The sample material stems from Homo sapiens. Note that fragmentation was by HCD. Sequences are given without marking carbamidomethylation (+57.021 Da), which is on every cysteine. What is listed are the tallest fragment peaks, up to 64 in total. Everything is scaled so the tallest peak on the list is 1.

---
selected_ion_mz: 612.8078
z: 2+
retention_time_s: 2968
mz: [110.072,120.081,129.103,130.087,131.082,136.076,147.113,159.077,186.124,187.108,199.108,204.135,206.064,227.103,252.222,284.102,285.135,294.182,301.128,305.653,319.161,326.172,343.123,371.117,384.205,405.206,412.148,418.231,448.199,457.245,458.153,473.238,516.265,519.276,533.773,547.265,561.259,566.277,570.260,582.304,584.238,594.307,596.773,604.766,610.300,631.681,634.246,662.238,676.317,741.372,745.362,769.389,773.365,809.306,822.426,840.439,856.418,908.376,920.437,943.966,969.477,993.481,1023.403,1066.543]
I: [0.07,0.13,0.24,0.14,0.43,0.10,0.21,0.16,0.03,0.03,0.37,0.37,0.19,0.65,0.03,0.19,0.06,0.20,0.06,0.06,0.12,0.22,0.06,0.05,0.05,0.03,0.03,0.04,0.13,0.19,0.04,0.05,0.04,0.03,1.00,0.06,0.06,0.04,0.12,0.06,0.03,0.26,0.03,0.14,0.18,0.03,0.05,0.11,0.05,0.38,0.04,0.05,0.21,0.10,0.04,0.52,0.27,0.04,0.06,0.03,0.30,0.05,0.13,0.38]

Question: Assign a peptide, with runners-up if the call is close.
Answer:
1. SAPEVFHYFK (99%)

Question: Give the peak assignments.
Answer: [(533.773, "y8^2+"), (227.103, "int. PE"), (840.439, "y6"), (131.082, "a2"), (1066.543, "y8"), (741.372, "y5"), (199.108, "int. PE-CO"), (969.477, "y7"), (594.307, "y4"), (129.103, "y1-H2O"), (326.172, "int. PEV"), (773.365, "int. PEVFHY"), (147.113, "y1"), (294.182, "y2"), (457.245, "y3"), (610.300, "int. PEVFH"), (159.077, "b2"), (130.087, "y1-NH3"), (120.081, "imm(F)"), (448.199, "int. FHY"), (136.076, "imm(Y)"), (110.072, "imm(H)"), (285.135, "int. FH"), (301.128, "int. HY"), (547.265, "int. VFHY"), (473.238, "int. PEVF"), (384.205, "int. VFH")]

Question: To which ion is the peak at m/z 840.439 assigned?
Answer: That's y6 at m/z 840.439, in other words the last 6 residues (VFHYFK), charge 1+.

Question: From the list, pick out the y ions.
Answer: y1, y2, y3, y4, y5, y6, y7 and y8.

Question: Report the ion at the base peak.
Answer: m/z 533.773 represents y8^2+, namely the last 8 residues (PEVFHYFK), charge 2+.